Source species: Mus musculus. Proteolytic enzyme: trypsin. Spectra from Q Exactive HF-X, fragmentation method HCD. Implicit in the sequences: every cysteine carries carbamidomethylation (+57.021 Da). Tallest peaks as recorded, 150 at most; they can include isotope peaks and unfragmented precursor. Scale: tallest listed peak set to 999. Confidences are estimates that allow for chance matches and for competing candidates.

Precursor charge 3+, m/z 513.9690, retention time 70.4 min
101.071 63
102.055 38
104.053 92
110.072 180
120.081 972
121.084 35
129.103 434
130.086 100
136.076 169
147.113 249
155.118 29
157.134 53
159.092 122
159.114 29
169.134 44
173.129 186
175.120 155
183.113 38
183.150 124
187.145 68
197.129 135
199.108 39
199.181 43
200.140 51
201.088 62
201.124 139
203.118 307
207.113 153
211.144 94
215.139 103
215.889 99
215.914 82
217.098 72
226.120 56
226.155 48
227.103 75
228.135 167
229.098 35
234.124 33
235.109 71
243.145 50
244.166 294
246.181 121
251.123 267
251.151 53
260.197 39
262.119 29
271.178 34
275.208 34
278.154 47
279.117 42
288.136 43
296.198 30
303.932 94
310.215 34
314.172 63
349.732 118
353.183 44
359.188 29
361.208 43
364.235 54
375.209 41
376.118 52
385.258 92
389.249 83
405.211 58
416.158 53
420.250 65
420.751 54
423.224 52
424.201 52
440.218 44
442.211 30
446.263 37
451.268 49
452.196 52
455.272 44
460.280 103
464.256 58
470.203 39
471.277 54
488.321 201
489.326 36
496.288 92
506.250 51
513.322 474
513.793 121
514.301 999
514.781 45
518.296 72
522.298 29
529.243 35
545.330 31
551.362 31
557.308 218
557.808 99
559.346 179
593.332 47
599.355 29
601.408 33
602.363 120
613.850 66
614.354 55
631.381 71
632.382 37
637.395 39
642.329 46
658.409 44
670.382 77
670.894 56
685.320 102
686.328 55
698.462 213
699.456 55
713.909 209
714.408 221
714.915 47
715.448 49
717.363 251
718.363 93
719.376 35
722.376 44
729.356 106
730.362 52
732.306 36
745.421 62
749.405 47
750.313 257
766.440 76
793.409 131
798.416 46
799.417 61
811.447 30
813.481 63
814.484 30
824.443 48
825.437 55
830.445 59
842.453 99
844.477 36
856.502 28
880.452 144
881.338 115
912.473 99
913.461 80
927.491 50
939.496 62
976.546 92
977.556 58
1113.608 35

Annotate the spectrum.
{"129.103": "y1-H2O+", "147.113": "y1+", "714.408": "y12++ isotope", "557.308": "y9++", "698.462": "y6+", "713.909": "y12++", "488.321": "y4+", "173.129": "a2+", "110.072": "imm H", "136.076": "imm Y", "201.124": "b2+", "349.732": "y6++", "130.086": "y1-NH3+", "557.808": "y9++ isotope", "976.546": "y8+", "389.249": "y3+", "613.850": "y10++", "813.481": "y7+", "939.496": "b8+", "977.556": "y8+ isotope", "614.354": "y10++ isotope", "364.235": "internal LLH", "416.158": "internal HYD", "451.268": "internal SLLH", "714.915": "y12++ 2nd isotope", "183.113": "b2-H2O+", "489.326": "y4+ isotope", "1113.608": "y9+", "529.243": "internal LHYD", "310.215": "internal PIV", "275.208": "y2+", "601.408": "y5+", "814.484": "y7+ isotope", "296.198": "b3-H2O+"}

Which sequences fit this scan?
1) LSLLHYDPIVNKK (0.99)
Likely also present: FSAEAVFEK/2 at m/z 514.26, with b2+ 235.109, y3+ 423.224, y5+ 593.332, y6+ 722.376, y7+ 793.409